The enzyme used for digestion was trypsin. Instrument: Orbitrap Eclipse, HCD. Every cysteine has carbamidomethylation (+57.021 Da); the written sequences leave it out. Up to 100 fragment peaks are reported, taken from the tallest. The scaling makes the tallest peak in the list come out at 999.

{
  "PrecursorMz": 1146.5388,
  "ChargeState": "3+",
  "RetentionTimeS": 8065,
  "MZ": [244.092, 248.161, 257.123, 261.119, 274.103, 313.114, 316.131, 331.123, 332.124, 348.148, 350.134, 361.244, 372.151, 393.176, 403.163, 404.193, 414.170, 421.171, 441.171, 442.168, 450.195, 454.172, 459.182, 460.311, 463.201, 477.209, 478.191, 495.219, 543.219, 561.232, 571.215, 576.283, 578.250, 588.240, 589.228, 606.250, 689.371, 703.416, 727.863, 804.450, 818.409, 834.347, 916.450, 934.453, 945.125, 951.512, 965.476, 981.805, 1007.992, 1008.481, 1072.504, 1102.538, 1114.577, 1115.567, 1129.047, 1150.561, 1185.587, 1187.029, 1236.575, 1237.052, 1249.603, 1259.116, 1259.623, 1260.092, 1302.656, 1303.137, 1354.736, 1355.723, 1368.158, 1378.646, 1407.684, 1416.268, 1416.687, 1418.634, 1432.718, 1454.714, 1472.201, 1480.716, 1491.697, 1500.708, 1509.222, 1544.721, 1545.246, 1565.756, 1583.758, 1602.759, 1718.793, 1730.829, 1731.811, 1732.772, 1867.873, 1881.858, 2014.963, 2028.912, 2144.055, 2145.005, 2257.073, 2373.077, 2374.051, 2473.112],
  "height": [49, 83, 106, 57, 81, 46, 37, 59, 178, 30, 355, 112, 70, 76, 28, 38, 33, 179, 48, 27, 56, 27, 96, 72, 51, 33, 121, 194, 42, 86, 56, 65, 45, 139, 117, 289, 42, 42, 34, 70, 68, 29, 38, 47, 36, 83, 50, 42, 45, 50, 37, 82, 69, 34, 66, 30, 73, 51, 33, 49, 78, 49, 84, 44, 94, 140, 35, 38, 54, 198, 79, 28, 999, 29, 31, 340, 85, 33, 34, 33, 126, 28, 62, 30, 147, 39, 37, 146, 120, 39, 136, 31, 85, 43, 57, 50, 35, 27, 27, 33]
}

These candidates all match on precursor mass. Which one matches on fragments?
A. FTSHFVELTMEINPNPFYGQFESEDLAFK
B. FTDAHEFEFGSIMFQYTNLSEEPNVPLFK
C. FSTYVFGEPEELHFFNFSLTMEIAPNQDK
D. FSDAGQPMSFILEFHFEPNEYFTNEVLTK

D = FSDAGQPMSFILEFHFEPNEYFTNEVLTK. The counts of b and y ions that match are 0 for A, 1 for B, 1 for C and 30 for D.

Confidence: secure
Ions assigned: {"1416.687": "y23(2+)", "350.134": "b3", "1454.714": "y12", "606.250": "b6", "421.171": "b4", "332.124": "b3-H2O", "1583.758": "y13", "1730.829": "y14", "588.240": "b6-H2O", "1867.873": "y15", "1509.222": "y25(2+)", "478.191": "b5", "589.228": "b6-NH3", "361.244": "y3", "257.123": "AGQ internal", "1302.656": "y21(2+)", "1472.201": "y24-NH3(2+)", "2014.963": "y16", "1259.623": "y20(2+) iso1", "951.512": "y8", "248.161": "y2", "274.103": "SDA internal", "1407.684": "y23-H2O(2+)", "393.176": "a4", "1185.587": "y19(2+)", "460.311": "y4", "804.450": "y7", "372.151": "DAGQ internal", "1114.577": "y9", "1129.047": "y18(2+)", "576.283": "PMSFI internal", "331.123": "SDAG internal", "450.195": "a5", "1368.158": "y22(2+)", "463.201": "PMSF internal", "244.092": "NE internal", "1259.116": "y20(2+)", "934.453": "y15(2+)", "1007.992": "y16(2+)", "689.371": "PMSFIL internal", "1072.504": "y17(2+)", "316.131": "PMS internal", "2257.073": "y18", "727.863": "y12(2+)", "1480.716": "y24(2+)", "1500.708": "y25-NH3(2+)", "1565.756": "y13-H2O", "834.347": "b8", "403.163": "b4-H2O", "1544.721": "y26(2+)"}